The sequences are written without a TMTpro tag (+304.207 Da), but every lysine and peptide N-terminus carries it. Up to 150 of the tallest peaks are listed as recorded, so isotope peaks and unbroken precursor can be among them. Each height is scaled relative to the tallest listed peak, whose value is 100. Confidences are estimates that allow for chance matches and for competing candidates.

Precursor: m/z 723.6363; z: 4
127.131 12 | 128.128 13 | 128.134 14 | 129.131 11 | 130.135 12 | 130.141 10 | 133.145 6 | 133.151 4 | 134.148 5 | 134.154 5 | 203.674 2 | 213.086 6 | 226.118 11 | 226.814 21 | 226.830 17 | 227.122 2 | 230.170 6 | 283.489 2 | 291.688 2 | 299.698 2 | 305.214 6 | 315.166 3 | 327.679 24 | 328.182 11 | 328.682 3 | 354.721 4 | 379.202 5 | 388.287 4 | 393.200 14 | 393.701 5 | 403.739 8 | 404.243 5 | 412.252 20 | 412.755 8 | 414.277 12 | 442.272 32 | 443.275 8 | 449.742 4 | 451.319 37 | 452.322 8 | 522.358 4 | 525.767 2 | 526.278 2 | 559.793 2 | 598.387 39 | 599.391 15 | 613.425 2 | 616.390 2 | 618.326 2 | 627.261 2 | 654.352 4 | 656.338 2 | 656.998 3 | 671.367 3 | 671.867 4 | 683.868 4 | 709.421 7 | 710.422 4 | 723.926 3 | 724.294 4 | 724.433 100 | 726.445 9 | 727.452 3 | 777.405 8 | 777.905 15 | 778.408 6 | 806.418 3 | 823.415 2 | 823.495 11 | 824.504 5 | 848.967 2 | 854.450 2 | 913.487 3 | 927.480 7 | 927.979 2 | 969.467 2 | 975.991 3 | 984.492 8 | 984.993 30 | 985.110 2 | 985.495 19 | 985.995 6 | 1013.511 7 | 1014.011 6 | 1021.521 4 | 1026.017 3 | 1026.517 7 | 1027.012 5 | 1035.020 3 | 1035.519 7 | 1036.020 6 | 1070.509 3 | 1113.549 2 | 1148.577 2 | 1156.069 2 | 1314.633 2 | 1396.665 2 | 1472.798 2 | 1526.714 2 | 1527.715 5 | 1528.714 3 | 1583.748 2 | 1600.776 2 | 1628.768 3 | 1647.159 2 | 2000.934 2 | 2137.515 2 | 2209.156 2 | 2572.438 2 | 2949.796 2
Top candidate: HPDMLTSVRPN(+0.98)GLEDTPQFK
Match confidence: 0.90
Other candidates: none in contention
Mods: deamidation on N11
Calculated monoisotopic mass: 2890.5144 Da
Mass error: +0.6 ppm
Explained intensity: 59%
Cleavages seen: 12 of 19
Measured neutral mass: 2890.516 Da
Annotated peaks: 127.131 (reporter) | 128.128 (reporter) | 128.134 (reporter) | 129.131 (reporter) | 130.135 (reporter) | 130.141 (reporter) | 133.145 (reporter) | 133.151 (reporter) | 134.148 (reporter) | 134.154 (reporter) | 213.086 (internal-PD) | 226.118 (internal-PQ) | 227.122 (internal-PQ isotope) | 299.698 (y_2++) | 305.214 (intact tag) | 327.679 (b_3++) | 328.182 (b_3++ isotope) | 328.682 (b_3++ 2nd isotope) | 393.200 (b_4++) | 393.701 (b_4++ isotope) | 403.739 (y_4-NH3++) | 404.243 (y_4-NH3++ isotope) | 412.252 (y_4++) | 412.755 (y_4++ isotope) | 414.277 (a_1) | 442.272 (b_1) | 443.275 (b_1 isotope) | 449.742 (b_5++) | 451.319 (y_1) | 452.322 (y_1 isotope) | 598.387 (y_2) | 599.391 (y_2 isotope) | 618.326 (b_14+++) | 627.261 (internal-PN(+0.98)GLED) | 654.352 (b_3) | 671.367 (b_9++) | 671.867 (b_9++ isotope) | 709.421 (y_3-NH3) | 710.422 (y_3-NH3 isotope) | 726.445 (y_3) | 727.452 (y_3 isotope) | 777.405 (b_11++) | 777.905 (b_11++ isotope) | 778.408 (b_11++ 2nd isotope) | 823.495 (y_4) | 824.504 (y_4 isotope) | 984.492 (b_15++) | 1026.017 (b_16-H2O++) | 1026.517 (b_16-H2O++ isotope) | 1027.012 (b_16-H2O++ 2nd isotope) | 1035.020 (b_16++) | 1035.519 (b_16++ isotope) | 1036.020 (b_16++ 2nd isotope)

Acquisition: The protease here was trypsin. The measurements were made on Orbitrap Fusion Lumos.